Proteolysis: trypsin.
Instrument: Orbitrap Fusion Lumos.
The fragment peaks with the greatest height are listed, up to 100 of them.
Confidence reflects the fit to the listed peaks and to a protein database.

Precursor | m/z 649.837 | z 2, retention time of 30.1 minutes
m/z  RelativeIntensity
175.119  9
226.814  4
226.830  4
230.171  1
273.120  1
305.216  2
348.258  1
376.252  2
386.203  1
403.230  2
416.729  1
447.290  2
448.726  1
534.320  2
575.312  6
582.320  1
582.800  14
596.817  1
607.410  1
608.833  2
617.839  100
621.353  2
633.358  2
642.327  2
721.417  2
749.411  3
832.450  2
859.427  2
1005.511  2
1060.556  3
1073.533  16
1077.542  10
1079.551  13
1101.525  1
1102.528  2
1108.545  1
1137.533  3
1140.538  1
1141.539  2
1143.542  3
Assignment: [TMTpro]-AASSQM[Oxidation]LDR, 0.90
Modified residues: a TMTpro tag on the N-terminus and oxidation on M6; Chemical formula: C46[13C]7H92N14[15N]2O19S; Matched intensity: 59%; Backbone bonds with an ion: 7 of 8; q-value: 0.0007; Order taken from the database: L7-D8
Peaks accounted for: 175.119 y1, 273.120 y2-NH3, 305.216 whole tag, 348.258 a1, 376.252 b1, 386.203 y3-NH3, 403.230 y3, 447.290 b2, 534.320 b3, 617.839 p-CH4SO^2+, 621.353 b4, 721.417 a5, 749.411 b5, 832.450 b6-CH4SO, 859.427 y8-CH4SO, 1060.556 b8-CH4SO